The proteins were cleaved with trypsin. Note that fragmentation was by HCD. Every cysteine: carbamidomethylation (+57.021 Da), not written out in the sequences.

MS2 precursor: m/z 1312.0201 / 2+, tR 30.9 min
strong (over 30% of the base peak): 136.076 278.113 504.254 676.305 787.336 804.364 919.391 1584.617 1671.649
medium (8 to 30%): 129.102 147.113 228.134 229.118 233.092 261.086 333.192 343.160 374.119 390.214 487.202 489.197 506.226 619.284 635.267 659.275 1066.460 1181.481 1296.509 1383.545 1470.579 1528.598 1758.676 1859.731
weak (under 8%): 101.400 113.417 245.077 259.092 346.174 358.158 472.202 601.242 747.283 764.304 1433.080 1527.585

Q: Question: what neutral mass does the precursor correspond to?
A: Mass (neutral) 2622.026 Da, computed as (m/z − 1.00728) × 2.

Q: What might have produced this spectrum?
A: YNLDEETSSGGSSDDFDQGDNGWK, almost certain, 99%

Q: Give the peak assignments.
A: 278.113 [b2], 136.076 [immonium Y], 676.305 [y6], 804.364 [y7], 504.254 [y4], 787.336 [y7-NH3], 919.391 [y8], 1671.649 [y16], 1584.617 [y15], 1066.460 [y9], 1758.676 [y17], 390.214 [y3], 1859.731 [y18], 1181.481 [y10], 1383.545 [y12], 333.192 [y2], 1470.579 [y13], 506.226 [b4], 489.197 [b4-NH3], 635.267 [b5], 487.202 [int LDEE], 374.119 [int DEE], 228.134 [int NL], 659.275 [y6-NH3], 229.118 [int LD], 619.284 [y5], 261.086 [b2-NH3], 343.160 [int NLD], 147.113 [y1], 1296.509 [y11], 129.102 [y1-H2O], 259.092 [int EE], 764.304 [b6], 1527.585 [y14], 358.158 [int LDE], 747.283 [b6-NH3], 472.202 [int NLDE], 245.077 [int DE]

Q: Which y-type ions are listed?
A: y1, y2, y3, y4, y5, y6, y7, y8, y9, y10, y11, y12, y13, y14, y15, y16, y17 and y18.

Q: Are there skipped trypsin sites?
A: Zero missed sites.

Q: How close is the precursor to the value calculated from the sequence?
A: The error is -0.4 ppm, given a calculated m/z of 1312.0206.